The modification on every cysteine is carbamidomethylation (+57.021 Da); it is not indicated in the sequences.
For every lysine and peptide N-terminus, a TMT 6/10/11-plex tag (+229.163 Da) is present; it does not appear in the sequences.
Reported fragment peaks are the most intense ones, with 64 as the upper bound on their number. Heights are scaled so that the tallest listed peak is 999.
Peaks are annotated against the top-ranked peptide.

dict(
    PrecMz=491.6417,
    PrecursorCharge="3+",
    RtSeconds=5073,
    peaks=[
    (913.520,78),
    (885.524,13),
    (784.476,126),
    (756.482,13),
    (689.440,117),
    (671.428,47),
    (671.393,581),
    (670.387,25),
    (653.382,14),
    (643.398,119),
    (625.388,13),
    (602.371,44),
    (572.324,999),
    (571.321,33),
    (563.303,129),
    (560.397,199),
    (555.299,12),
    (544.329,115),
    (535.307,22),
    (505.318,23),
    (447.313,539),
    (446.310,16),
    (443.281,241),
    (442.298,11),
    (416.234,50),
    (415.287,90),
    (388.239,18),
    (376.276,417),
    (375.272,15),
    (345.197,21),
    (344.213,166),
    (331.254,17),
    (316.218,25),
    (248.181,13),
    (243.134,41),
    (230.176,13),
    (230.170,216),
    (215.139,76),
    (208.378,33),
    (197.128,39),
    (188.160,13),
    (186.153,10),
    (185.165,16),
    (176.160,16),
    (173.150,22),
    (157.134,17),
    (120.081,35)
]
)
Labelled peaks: y1 = 376.276 | y2 = 447.313 | y3 = 560.397 | y4 = 689.440 | b1 = 344.213 | b2 = 443.281 | b3 = 572.324 | b4 = 671.393 | b5 = 784.476 | b6 = 913.520 | y4-H2O = 671.428 | y6-H2O++ = 442.298 | b3-NH3 = 555.299 | b4-H2O = 653.382 | a1 = 316.218 | a2 = 415.287 | a3 = 544.329 | a4 = 643.398 | a5 = 756.482 | a6 = 885.524 | internal IE-CO = 215.139 | internal IE = 243.134 | intact tag = 230.170
Peptide call: NVEVIELAK 99%
PTMs: only the fixed ones
Molecular formula: C61[13C]8H119N13[15N]2O19
Error: +1.1 ppm
Matched intensity: 87%
Cleavages seen: 8 of 8
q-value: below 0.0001
Protein: AP-3 complex subunit beta-1 (AP3B1, O00203)
Taxon: Homo sapiens
Observed mass: 1471.903 Da

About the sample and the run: This sample is of Homo sapiens origin. Experimental condition: run type: fraction series; material: cells; fraction: 4. Digestion enzyme: trypsin. MS instrument: Q Exactive HF | fragmentation: HCD.